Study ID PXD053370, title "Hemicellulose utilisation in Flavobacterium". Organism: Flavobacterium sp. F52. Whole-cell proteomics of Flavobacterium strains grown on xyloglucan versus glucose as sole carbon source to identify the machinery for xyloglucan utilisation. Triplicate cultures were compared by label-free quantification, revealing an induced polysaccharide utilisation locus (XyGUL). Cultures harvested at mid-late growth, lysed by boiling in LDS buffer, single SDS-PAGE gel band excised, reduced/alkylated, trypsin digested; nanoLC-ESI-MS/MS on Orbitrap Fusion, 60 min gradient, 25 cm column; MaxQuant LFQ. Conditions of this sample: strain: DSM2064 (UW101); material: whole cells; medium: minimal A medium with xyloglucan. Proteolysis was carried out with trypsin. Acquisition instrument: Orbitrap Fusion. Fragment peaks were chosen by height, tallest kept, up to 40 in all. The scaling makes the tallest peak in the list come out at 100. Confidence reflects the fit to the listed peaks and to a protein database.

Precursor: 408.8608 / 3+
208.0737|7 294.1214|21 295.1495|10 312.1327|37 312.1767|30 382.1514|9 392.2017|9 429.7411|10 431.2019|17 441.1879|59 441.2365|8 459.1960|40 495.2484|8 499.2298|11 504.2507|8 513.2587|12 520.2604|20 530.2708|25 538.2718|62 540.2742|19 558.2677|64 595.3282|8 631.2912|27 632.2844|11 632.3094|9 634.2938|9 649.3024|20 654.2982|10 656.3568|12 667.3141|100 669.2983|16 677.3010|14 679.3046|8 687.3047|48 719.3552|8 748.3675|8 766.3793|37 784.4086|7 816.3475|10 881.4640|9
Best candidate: SHSFVEEPHR
Confidence: 0.99
Close rivals: -
Mods: none; Mass error: -6.3 ppm; Share of listed intensity explained: 74%; Cleavages seen: 6 of 9; Measured neutral mass: 1223.561 Da
Explained peaks:
y2: 312.1767
y4: 538.2718
y5: 667.3141
y6: 766.3793
b3: 312.1327
b4: 459.1960
b5: 558.2677
b6: 687.3047
b7: 816.3475
y2-NH3: 295.1495
y3-NH3: 392.2017
y4-H2O: 520.2604
y5-H2O: 649.3024
y6-H2O: 748.3675
b3-H2O: 294.1214
b4-H2O: 441.1879
b6-H2O: 669.2983
a4: 431.2019
a5: 530.2708